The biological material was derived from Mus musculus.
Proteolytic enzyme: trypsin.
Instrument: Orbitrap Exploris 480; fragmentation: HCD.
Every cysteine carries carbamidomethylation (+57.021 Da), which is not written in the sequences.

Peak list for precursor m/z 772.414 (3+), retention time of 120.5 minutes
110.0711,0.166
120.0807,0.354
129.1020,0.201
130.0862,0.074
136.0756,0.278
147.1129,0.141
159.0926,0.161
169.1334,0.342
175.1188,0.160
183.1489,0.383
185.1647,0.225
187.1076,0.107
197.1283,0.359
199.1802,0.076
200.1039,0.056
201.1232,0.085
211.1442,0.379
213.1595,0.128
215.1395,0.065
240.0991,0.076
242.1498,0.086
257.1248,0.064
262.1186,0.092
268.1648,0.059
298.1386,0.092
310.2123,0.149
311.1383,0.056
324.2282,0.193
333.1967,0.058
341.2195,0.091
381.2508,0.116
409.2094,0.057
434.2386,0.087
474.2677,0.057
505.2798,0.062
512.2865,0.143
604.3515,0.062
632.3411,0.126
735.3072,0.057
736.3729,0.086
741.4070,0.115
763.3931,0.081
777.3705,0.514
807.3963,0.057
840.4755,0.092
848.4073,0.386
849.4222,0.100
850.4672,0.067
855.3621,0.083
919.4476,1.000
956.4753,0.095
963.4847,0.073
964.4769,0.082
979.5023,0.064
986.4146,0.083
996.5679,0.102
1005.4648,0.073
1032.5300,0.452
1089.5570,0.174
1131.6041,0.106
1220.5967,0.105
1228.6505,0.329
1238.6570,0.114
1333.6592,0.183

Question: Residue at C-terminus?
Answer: K (lysine).

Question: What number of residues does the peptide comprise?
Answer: 20 residues long.

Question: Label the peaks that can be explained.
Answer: 110.0711 imm. H, 120.0807 imm. F, 129.1020 y1-18, 130.0862 y1-17, 136.0756 imm. Y, 147.1129 y1, 159.0926 imm. W, 185.1647 a2, 213.1595 b2, 333.1967 y2, 341.2195 b3, 434.2386 y3, 604.3515 y5, 741.4070 y6, 840.4755 y7, 964.4769 b8, 979.5023 y17-17^2, 996.5679 y9, 1238.6570 y11

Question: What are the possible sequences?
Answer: VLQQAFNYLNQGVVHAVTWK
P(correct): 99%

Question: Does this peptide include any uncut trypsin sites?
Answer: No missed cleavages.